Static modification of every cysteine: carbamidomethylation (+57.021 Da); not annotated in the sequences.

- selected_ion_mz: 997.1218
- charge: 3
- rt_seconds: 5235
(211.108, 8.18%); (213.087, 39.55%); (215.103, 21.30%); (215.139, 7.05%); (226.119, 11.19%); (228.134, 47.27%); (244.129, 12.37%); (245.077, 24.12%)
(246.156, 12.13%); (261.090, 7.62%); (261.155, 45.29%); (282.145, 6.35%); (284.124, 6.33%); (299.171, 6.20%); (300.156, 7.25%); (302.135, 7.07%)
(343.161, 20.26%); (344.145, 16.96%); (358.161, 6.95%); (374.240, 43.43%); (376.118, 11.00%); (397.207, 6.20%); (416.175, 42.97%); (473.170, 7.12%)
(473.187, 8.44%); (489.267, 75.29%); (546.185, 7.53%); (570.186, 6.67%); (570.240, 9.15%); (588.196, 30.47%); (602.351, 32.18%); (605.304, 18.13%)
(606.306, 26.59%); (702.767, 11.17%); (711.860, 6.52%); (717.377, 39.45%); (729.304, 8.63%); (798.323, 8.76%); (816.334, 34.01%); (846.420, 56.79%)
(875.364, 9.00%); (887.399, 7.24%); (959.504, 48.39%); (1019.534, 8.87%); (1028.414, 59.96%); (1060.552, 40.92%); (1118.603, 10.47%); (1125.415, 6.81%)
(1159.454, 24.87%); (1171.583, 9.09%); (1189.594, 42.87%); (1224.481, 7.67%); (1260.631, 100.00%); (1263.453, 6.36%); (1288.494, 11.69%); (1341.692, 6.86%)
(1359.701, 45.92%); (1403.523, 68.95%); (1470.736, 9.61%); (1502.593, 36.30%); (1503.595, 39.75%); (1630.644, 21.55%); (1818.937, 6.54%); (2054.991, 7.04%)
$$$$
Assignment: FMHPESSPDMEDVQVAETIEDIDLNK
Confidence in the match: high, 99%
Modifications: none
Formula: C127H197N31O48S2
Monoisotopic mass: 2988.3369 Da
Bond coverage: 19 of 25
Observed mass: 2988.344 Da
Order taken from the database: F1-H3, P4-S6, P8-D9, N25-K26
Fragment assignments: int. PD 213.087, int. DV 215.103, int. TI 215.139, int. VQ 228.134, y2-NH3 244.129, int. ED 245.077, int. ME 261.090, y2 261.155, int. VAE-H2O 282.145, int. AET-H2O 284.124, int. QVA 299.171, int. VAE 300.156, int. AET 302.135, int. DVQ 343.161, int. EDV 344.145, int. IED 358.161, y3 374.240, int. DME 376.118, b3 416.175, int. PDME 473.170, int. EDID 473.187, y4 489.267, int. PDMED 588.196, y5 602.351, y6 717.377, b6 729.304, b7-H2O 798.323, b7 816.334, y7 846.420, y8 959.504, b9 1028.414, y9 1060.552, b10 1159.454, y10-H2O 1171.583, y10 1189.594, y11 1260.631, b11 1288.494, y12-H2O 1341.692, y12 1359.701, b12 1403.523, y13-NH3 1470.736, b13 1502.593, b13 isotope 1503.595, b14 1630.644

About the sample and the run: For digestion, trypsin was used. Instrument of acquisition: Q Exactive.